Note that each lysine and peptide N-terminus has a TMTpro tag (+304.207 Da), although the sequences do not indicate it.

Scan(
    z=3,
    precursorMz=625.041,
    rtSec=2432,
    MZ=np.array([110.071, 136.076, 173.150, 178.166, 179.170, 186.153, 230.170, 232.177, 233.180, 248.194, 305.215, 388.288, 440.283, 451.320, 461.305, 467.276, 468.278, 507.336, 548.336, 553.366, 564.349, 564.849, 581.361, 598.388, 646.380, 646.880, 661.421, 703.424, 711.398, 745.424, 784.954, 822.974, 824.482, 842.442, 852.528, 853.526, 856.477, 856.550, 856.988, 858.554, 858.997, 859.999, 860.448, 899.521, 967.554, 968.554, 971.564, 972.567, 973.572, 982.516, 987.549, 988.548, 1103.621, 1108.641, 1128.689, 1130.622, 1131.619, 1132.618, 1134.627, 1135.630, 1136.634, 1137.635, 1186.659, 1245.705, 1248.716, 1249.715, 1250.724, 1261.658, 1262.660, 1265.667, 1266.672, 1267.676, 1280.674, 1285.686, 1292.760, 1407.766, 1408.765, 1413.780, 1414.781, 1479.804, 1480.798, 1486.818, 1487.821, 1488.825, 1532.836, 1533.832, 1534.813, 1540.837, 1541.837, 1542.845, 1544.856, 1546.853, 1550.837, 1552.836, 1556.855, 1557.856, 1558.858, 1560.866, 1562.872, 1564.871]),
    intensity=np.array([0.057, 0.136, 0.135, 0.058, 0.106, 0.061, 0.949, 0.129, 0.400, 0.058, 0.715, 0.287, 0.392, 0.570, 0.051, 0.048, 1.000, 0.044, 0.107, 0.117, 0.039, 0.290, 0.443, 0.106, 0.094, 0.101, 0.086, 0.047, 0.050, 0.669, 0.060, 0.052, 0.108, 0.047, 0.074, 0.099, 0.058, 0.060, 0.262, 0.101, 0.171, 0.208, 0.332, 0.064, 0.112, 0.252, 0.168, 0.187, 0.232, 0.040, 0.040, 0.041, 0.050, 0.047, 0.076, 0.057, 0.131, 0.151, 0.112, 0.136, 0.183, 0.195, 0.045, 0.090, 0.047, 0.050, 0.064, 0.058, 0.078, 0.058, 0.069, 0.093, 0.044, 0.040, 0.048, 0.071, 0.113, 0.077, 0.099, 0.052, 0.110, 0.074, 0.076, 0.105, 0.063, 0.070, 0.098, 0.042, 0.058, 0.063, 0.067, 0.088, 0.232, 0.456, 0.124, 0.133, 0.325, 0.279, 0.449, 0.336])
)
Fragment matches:
451.320,y1 +K
745.424,y3 +YM
860.448,y4 +D
1292.760,y5 +K
646.880,y5²⁺
703.424,y6²⁺ +I
468.278,b1 +Y
581.361,b2 +I
507.336,b3²⁺ +K
1128.689,b4 +D
564.849,b4²⁺
646.380,b5²⁺ +Y
564.349,y2-H2O
842.442,y4-H2O
440.283,a1
553.366,a2
661.421,int. IKD
711.398,int. KDY
824.482,int. IKDY
136.076,Y immonium
305.215,cleaved tag
First choice: YIKDYMK
Confidence: 99%
Other candidates: none in contention
Theoretical neutral mass: 1872.1001 Da
Explained intensity: 34%
Backbone bonds with an ion: 6 of 6
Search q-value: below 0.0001
Precursor neutral mass: 1872.101 Da

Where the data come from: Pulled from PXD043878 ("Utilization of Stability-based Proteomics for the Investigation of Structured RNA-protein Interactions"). The specimen is from Homo sapiens. Recorded for this sample: strain: LNCaP; material: nuclear lysate. Digestion of the proteins employed trypsin. The mass spectrometer used was Orbitrap Exploris 480, with HCD as the fragmentation method.